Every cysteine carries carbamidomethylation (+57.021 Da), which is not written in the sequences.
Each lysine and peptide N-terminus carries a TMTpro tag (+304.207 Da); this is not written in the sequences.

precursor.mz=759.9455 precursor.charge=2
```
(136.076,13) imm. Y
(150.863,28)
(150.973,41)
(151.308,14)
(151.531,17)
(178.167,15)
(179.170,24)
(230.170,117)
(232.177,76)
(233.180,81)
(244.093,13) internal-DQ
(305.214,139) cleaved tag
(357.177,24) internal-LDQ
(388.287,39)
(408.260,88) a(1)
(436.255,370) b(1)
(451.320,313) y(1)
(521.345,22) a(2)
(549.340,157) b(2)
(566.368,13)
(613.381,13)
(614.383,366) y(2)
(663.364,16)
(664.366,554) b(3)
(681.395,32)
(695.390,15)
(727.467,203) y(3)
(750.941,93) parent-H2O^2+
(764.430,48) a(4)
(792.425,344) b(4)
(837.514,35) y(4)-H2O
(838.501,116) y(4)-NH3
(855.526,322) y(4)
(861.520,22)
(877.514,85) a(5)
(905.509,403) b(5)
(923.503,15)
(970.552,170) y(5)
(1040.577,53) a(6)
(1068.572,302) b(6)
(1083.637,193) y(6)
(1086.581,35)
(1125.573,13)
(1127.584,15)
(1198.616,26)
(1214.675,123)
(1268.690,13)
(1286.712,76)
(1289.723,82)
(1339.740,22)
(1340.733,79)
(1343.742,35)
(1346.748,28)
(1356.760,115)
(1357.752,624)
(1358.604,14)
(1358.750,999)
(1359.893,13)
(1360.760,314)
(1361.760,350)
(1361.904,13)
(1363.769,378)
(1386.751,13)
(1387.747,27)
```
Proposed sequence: MLDQLYK
Chance of being right: 99%
PTMs: only the fixed ones; Formula: C57[13C]14H117N11[15N]4O18S; Bond coverage: 6 of 6; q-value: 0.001; Observed mass: 1517.876 Da

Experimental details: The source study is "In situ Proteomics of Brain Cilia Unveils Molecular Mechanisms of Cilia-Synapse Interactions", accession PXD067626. Species: Mus musculus. Sample conditions: extract: streptavidin-enriched biotinylated proteins; fraction: fraction 8. The proteins were cleaved with trypsin. The data were collected using HCD fragmentation.